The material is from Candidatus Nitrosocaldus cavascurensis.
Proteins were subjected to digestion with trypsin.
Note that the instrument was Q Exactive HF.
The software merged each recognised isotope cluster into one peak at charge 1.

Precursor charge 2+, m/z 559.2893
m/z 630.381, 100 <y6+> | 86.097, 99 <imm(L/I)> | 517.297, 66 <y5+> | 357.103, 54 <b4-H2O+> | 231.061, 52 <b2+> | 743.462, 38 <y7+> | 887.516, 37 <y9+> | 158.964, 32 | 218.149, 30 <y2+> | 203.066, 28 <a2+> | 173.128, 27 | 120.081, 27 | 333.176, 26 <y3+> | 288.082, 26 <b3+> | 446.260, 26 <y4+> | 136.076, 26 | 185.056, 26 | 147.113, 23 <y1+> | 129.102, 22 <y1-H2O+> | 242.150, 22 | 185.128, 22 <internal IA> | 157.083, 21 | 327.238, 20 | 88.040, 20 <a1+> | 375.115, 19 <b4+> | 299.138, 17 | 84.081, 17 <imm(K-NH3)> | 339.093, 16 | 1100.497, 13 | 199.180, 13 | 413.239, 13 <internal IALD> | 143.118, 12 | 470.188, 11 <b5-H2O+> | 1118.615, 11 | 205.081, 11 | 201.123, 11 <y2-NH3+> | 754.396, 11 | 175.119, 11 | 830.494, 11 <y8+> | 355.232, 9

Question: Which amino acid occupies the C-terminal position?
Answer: K, that is, lysine.

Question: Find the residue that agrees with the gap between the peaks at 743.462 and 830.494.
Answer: Gap of 87.032 observed, consistent with residue mass 87.032 for serine (S).

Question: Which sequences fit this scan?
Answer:
#1 DDGSIIALDAK - near certain, 99%

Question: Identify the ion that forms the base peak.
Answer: The signal at m/z 630.381 is annotated y6+: the last 6 residues (IALDAK), charge 1+.

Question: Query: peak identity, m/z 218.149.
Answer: The peak at m/z 218.149 is y2+: the last 2 residues (AK), charge 1+.

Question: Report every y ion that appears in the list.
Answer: y1, y2, y3, y4, y5, y6, y7, y8 and y9.

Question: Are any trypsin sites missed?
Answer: Missed cleavages: none.